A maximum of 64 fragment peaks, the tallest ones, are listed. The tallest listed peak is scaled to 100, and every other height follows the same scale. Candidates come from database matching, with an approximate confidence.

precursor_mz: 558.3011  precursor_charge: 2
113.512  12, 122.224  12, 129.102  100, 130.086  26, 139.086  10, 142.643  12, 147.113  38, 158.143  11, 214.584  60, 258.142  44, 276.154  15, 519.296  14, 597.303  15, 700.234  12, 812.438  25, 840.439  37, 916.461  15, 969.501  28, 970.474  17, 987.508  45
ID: KAYRPSHEK
Probability correct: 99%
Mods: none; Calculated monoisotopic mass: 1114.5883 Da; Precursor error: -0.6 ppm; Intensity explained: 72%; Protein's organism: Mycobacterium tuberculosis
Explained peaks:
m/z 147.113: y(1)
m/z 276.154: y(2)
m/z 597.303: y(5)
m/z 916.461: y(7)
m/z 987.508: y(8)
m/z 519.296: b(4)
m/z 840.439: b(7)
m/z 969.501: b(8)
m/z 129.102: y(1)-H2O
m/z 130.086: y(1)-NH3
m/z 258.142: y(2)-H2O
m/z 970.474: y(8)-NH3

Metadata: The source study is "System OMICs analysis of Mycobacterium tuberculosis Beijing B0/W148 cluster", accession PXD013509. The sample comes from Mycobacterium tuberculosis. Conditions of this sample: material: cells; medium: Middlebrook 7H9 with OADC; extract: whole-cell lysate, in-gel trypsin digest. Peptides were produced with trypsin as the protease. Spectrometer: Q Exactive.